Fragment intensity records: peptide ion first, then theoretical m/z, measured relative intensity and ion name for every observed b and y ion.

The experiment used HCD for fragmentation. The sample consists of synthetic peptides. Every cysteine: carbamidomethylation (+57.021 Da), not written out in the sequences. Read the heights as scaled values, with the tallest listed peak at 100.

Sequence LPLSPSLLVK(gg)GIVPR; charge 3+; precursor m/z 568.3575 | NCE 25
175.119(2) = y1
211.144(15) = b2
272.172(35) = y2
324.228(6) = b3
371.240(23) = y3
392.245(47) = y6^2+
411.260(15) = b4
441.780(27) = y7^2+
484.324(10) = y4
498.322(10) = y8^2+
541.346(100) = y5
554.864(2) = y9^2+
581.863(10) = b10^2+
595.345(8) = b6
598.380(1) = y10^2+
610.374(1) = b11^2+
646.906(26) = y11^2+
666.916(2) = b12^2+
690.422(22) = y12^2+
708.429(34) = b7
716.450(4) = b13^2+
746.964(24) = y13^2+
783.484(39) = y6
795.490(21) = y14^2+
821.513(40) = b8
882.552(14) = y7
920.582(32) = b9
995.636(3) = y8
1292.805(1) = y11

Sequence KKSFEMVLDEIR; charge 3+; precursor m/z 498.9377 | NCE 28
129.102(4) = b2^2+
175.119(4) = y1
257.197(3) = b2
266.640(1) = y4^2+
288.203(14) = y2
310.674(2) = b5^2+
323.182(17) = y5^2+
372.716(4) = y6^2+
376.194(14) = b6^2+
417.246(18) = y3
425.728(21) = b7^2+
438.236(2) = y7^2+
482.270(4) = b8^2+
491.298(2) = b4
532.273(74) = y4
539.784(4) = b9^2+
604.305(2) = b10^2+
620.340(10) = b5
645.357(100) = y5
683.855(1) = y11^2+
744.425(22) = y6
751.381(28) = b6
850.449(17) = b7
875.466(5) = y7

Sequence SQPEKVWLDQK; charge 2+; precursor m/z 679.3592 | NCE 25
147.113(3) = y1
216.098(40) = b2
275.171(17) = y2
390.198(4) = y3
503.282(4) = y4
571.814(100) = y9^2+
669.357(5) = b6
689.362(10) = y5
788.430(7) = y6
855.436(1) = b7
916.525(7) = y7
968.520(3) = b8
1045.568(3) = y8
1083.547(14) = b9
1142.620(69) = y9

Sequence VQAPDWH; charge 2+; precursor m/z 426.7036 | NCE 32
156.077(100) = y1
228.134(67) = b2
277.622(35) = y4^2+
299.171(11) = b3
342.156(82) = y2
457.183(21) = y3
554.236(59) = y4
625.273(41) = y5

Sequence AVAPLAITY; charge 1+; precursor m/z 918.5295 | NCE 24
242.150(1) = b3
283.129(2) = y2
339.203(3) = b4
452.287(14) = b5
467.250(2) = y4
523.324(65) = b6
636.408(100) = b7
677.387(71) = y6
737.456(29) = b8
748.424(18) = y7

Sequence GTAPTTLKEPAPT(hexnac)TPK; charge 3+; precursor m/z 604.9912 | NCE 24
159.076(10) = b2
230.114(2) = b3
244.166(2) = y2
327.166(1) = b4
373.700(8) = y5^2+
450.245(2) = b9^2+
457.745(10) = y7^2+
498.772(2) = b10^2+
534.290(9) = b11^2+
586.314(3) = y9^2+
642.346(3) = b7
642.856(6) = y10^2+
693.380(8) = y11^2+
743.904(12) = y12^2+
746.393(26) = y5
792.430(100) = y13^2+
817.430(1) = y6
827.949(27) = y14^2+
899.483(7) = b9
914.483(9) = y7
1043.526(1) = y8
1067.573(2) = b11

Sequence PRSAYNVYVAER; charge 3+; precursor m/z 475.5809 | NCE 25
175.119(6) = y1
237.637(4) = y4^2+
288.150(2) = b5^2+
304.162(4) = y2
319.169(10) = y5^2+
345.172(34) = b6^2+
368.703(2) = y6^2+
375.199(49) = y3
394.706(19) = b7^2+
412.230(4) = b4
474.267(83) = y4
476.238(6) = b8^2+
575.294(15) = b5
637.330(100) = y5
689.337(82) = b6
736.399(9) = y6
788.405(50) = b7
850.442(1) = y7
951.468(10) = b8

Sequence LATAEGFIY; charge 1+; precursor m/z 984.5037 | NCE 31
182.081(9) = y1
185.128(62) = b2
286.176(96) = b3
295.165(58) = y2
357.213(47) = b4
442.234(13) = y3
486.256(51) = b5
499.255(4) = y4
543.277(96) = b6
628.298(11) = y5
690.346(100) = b7
699.335(4) = y6
803.430(11) = b8

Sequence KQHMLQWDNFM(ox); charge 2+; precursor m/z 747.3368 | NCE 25
166.053(100) = y1
257.161(12) = b2
313.122(87) = y2
383.705(2) = b6^2+
394.220(25) = b3
427.165(29) = y3
476.745(3) = b7^2+
525.260(27) = b4
534.258(14) = b8^2+
542.192(18) = y4
591.280(45) = b9^2+
638.344(47) = b5
664.814(83) = b10^2+
728.271(37) = y5
766.403(49) = b6
856.329(18) = y6
952.482(30) = b7
969.413(10) = y7
1067.509(30) = b8
1100.454(3) = y8
1181.552(31) = b9
1237.513(8) = y9
1328.620(18) = b10

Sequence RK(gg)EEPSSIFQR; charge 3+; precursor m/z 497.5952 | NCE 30
175.119(12) = y1
225.627(3) = y3^2+
264.648(2) = b3^2+
282.169(3) = y4^2+
303.178(15) = y2
329.169(10) = b4^2+
377.696(21) = b5^2+
399.246(2) = b2
417.727(37) = y7^2+
421.212(11) = b6^2+
450.246(100) = y3
464.728(5) = b7^2+
521.270(2) = b8^2+
528.289(16) = b3
563.330(39) = y4
594.804(1) = b9^2+
650.362(72) = y5
657.331(85) = b4
737.394(53) = y6
834.447(29) = y7
841.416(6) = b6
928.448(14) = b7
1041.532(2) = b8

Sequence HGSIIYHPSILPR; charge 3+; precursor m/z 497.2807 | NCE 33
175.119(5) = y1
195.088(9) = b2
272.172(7) = y2
282.120(6) = b3
341.716(27) = y6^2+
385.256(7) = y3
395.204(10) = b4
404.709(6) = b7^2+
410.245(5) = y7^2+
491.777(1) = y8^2+
496.751(12) = b9^2+
498.340(12) = y4
508.288(21) = b5
548.319(2) = y9^2+
585.372(32) = y5
604.861(1) = y10^2+
648.377(2) = y11^2+
671.351(42) = b6
676.888(6) = y12^2+
682.425(100) = y6
808.410(6) = b7
819.484(8) = y7
982.547(5) = y8
1095.631(1) = y9

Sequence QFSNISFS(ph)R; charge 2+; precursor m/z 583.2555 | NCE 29
175.119(33) = y1
276.134(52) = b2
345.155(18) = y5^2+
363.166(14) = b3
477.209(11) = b4
576.218(100) = y4
689.302(25) = y5
803.345(18) = y6
890.377(69) = y7

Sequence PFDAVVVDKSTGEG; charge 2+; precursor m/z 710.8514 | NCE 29
245.128(37) = b2
262.103(7) = y3
360.155(100) = b3
363.151(6) = y4
431.193(98) = b4
530.261(56) = b5
531.277(13) = y11^2+
578.278(16) = y6
629.329(31) = b6
693.305(44) = y7
728.398(10) = b7
792.373(49) = y8
891.442(84) = y9
990.510(22) = y10
1061.547(16) = y11
1176.574(30) = y12
1323.643(8) = y13

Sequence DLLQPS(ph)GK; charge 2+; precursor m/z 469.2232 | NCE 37
147.113(48) = y1
204.134(15) = y2
229.118(100) = b2
342.202(11) = b3
371.133(5) = y3
468.185(17) = y4
709.328(9) = y6